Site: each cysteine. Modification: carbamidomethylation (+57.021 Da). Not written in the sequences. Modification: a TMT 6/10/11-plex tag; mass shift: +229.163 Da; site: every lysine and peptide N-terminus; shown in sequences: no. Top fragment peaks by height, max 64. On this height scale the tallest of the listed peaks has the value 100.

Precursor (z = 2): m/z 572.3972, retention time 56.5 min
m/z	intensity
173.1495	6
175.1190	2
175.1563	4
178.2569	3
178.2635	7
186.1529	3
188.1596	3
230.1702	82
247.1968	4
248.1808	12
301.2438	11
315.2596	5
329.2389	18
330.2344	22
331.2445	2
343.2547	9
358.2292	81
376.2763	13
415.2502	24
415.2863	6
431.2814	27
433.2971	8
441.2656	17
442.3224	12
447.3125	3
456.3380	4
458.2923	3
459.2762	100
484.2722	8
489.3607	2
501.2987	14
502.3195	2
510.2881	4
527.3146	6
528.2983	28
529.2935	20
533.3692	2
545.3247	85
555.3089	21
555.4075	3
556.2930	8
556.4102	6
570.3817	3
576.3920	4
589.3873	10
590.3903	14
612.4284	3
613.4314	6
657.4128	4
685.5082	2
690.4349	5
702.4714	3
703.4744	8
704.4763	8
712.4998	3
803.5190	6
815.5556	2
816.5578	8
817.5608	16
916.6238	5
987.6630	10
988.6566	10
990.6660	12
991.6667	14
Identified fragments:
376.28 → y1 +K
433.30 → y2 +G
589.39 → y4 +GV
702.47 → y5 +I
815.56 → y6 +L
329.24 → b1 +V
442.32 → b2 +L
555.41 → b3 +I
612.43 → b4 +G
415.29 → y2-H2O
301.24 → a1
230.17 → tag ion
Proposed peptide: VLIGVGK
How sure: highly likely, 85%
Also possible: VLLGVGK, less likely, 5%
I/L variants: identical fragment masses.
Mods: only the fixed ones | Chemical formula: C48[13C]8H100N10[15N]2O12 | Calculated monoisotopic mass: 1142.7793 Da | Precursor mass error: +0.5 ppm | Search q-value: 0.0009 | Precursor neutral mass: 1142.780 Da

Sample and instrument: The specimen is from Cricetulus griseus. The sample: tmt channels: CHO-K1-IgG cells, CHL-YN-IgG cells, lung tissue (triplicates); fraction: 23. Proteolysis was carried out with trypsin. Spectra from Orbitrap Fusion Lumos, fragmentation method HCD.